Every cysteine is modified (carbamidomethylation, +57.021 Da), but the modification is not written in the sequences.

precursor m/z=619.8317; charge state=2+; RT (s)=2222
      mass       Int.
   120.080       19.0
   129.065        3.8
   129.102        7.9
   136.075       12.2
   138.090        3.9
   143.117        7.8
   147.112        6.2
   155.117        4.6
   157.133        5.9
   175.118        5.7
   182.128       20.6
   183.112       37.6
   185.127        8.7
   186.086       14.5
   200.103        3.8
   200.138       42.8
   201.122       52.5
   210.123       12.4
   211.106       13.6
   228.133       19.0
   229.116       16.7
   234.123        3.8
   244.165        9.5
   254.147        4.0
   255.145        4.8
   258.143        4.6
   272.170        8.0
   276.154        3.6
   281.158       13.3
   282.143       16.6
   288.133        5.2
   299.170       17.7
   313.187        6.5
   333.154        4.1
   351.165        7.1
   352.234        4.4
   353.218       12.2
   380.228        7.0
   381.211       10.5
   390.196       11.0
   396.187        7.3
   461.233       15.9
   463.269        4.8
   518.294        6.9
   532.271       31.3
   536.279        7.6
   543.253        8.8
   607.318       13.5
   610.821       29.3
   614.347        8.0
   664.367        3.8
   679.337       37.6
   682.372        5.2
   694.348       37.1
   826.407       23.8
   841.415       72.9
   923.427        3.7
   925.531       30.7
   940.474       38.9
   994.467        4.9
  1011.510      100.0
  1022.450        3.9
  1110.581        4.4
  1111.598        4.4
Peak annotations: 175.118 -> y1 | 272.170 -> y2 | 536.279 -> y4 | 607.318 -> y5 | 694.348 -> y6 | 841.415 -> y7 | 1110.581 -> y10 | 228.133 -> b2 | 299.170 -> b3 | 255.145 -> y2-NH3 | 210.123 -> b2-H2O | 211.106 -> b2-NH3 | 281.158 -> b3-H2O | 282.143 -> b3-NH3 | 380.228 -> b4-H2O | 381.211 -> b4-NH3 | 200.138 -> a2 | 610.821 -> precursor-H2O^2 | 120.080 -> immonium F | 136.075 -> immonium Y
What it could be:
#1 QVAVFSATYPR - almost certain, 99%
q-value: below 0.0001
Protein: ATP-dependent RNA helicase (mel-46, G5ED26)
Precursor neutral mass: 1237.649 Da

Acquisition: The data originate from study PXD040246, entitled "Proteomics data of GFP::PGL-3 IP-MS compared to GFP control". Biological source: Caenorhabditis elegans. Recorded for this sample: material: embryos; treatment: heat stress (26 °C); extract: GFP-Trap immunoprecipitation. Peptides were generated by digestion with trypsin. Peptides were fragmented with HCD and the spectra were recorded on Orbitrap Exploris 480.